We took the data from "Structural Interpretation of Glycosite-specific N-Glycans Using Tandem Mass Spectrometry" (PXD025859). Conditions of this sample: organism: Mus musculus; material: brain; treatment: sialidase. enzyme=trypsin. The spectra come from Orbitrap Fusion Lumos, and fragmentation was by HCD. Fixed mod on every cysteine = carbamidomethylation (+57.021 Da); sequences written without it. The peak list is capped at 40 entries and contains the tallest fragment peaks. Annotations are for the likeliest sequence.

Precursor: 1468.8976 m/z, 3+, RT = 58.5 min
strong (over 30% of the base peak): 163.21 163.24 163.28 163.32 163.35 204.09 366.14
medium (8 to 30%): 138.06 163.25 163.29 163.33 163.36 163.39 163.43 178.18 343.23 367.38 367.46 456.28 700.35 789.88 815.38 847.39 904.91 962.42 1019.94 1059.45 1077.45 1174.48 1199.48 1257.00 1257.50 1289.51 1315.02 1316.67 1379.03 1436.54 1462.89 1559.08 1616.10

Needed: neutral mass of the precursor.
With 1.00728 as the proton mass, (m/z − 1.00728) × 3 = 4403.671 Da.

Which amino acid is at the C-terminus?
Lysine, i.e. K.

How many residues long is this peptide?
37 residues long.

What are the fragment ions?
343.23 [y3]; 1316.67 [y11]; 789.88 [y13++]; 847.39 [y14++]; 904.91 [y15++]; 962.42 [y16++]; 1019.94 [y17++]; 1077.45 [y18++]; 1199.48 [y20++]; 1257.00 [y21++]; 1379.03 [y23++]; 1436.54 [y24++]; 1616.10 [y27++]; 456.28 [b4]; 700.35 [b6]; 815.38 [b7]; 1059.45 [b9]; 1174.48 [b10]; 1289.51 [b11]; 1462.89 [p-H2O+++]; 1257.50 [y21++ isotope]

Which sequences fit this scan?
VKLDEDDEDDDEDDEDDEDDDDDDFDEEETEEKVPVK
Confidence: 99%
Not ruled out: none in contention